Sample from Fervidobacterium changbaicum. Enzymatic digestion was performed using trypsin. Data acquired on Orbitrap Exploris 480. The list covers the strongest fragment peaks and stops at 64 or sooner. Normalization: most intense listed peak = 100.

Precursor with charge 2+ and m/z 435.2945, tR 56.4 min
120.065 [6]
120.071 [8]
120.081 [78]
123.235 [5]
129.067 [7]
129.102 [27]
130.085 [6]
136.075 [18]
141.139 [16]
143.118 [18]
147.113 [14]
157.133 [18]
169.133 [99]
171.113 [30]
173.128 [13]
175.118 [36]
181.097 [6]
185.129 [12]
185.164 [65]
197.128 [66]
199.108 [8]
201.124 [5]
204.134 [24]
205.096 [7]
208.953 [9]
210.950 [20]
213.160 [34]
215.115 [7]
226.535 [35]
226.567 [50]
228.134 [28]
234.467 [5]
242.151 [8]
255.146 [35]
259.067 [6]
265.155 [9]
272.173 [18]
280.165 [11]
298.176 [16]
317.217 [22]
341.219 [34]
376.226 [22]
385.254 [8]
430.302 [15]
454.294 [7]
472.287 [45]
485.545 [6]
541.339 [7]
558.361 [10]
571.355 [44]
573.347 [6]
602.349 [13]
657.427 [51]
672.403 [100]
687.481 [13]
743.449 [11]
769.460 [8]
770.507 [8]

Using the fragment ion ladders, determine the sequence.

In neutral form, the 2+ precursor at m/z 435.2945 has a mass of 868.574 Da.

y series, reading in from the C-terminus, initial value water plus a proton (19.018):
y1 147.113: +128.095 = K
y2 204.134: +57.021 = G
y3 317.217: +113.083 = L/I
y4 430.302: +113.085 = L/I
y5 558.361: +128.059 = Q
y6 657.427: +99.066 = V
y7 770.507: +113.080 = L/I
Difference between MH+ and the last y ion: 99.07 = V

This spectrum was matched to VLVQIIGK, which has a computed mass of 868.575 Da. The masses do not tell L from I, so that choice is not read from the ladders.

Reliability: 99%
Peak labels: y1-H2O = 129.102, y1-NH3 = 130.085, y1 = 147.113, a2 = 185.164, y2 = 204.134, b2 = 213.160, y3 = 317.217, y4 = 430.302, y5-NH3 = 541.339, y5 = 558.361, y6 = 657.427, y7 = 770.507